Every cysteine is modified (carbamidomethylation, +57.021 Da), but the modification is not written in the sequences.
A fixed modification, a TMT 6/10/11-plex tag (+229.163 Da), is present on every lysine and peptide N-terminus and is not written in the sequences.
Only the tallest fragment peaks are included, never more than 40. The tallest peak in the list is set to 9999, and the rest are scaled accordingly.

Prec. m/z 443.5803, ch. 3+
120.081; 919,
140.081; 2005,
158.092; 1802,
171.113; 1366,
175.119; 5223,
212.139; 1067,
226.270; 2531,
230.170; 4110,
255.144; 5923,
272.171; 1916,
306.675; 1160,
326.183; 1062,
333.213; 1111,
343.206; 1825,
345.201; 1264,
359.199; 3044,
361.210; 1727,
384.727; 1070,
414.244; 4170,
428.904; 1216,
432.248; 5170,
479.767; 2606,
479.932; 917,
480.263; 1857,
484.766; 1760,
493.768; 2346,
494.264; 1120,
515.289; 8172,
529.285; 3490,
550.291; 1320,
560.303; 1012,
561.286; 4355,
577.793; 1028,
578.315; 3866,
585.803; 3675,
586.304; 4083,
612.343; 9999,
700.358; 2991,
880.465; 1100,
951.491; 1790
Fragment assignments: 175.12 (y1); 272.17 (y2); 343.21 (y3); 414.24 (y4); 515.29 (y5); 612.34 (y6); 306.68 (y6++); 384.73 (y7++); 484.77 (y9++); 361.21 (b1); 432.25 (b2); 561.29 (b3); 359.20 (b4++); 493.77 (b7++); 529.29 (b8++); 158.09 (y1-NH3); 255.14 (y2-NH3); 326.18 (y3-NH3); 880.47 (y8-NH3); 951.49 (y9-NH3); 700.36 (b4-NH3); 333.21 (a1); 230.17 (cleaved tag)
Proposed peptide: MAERPTAAPR, 0.99
Molecular formula: C53[13C]4H98N17[15N]O16S
Calculated mass: 1327.7233 Da
Error: -3.2 ppm
Bond coverage: 9 of 9
From protein: Anillin (ANLN, Q9NQW6)
Location: 23-32
Organism: Homo sapiens
Observed mass: 1327.719 Da
Residues whose order the peaks leave open: none

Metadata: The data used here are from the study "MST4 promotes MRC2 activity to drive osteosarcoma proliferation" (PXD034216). The sample was sourced from Homo sapiens. Sample conditions: strain: SaOS-2; material: osteosarcoma cells; tmt mix: MST4 overexpression and empty vector control, three replicates each. The peptides come from proteins digested with trypsin. For these measurements the instrument was Orbitrap Fusion and fragmentation was done by HCD.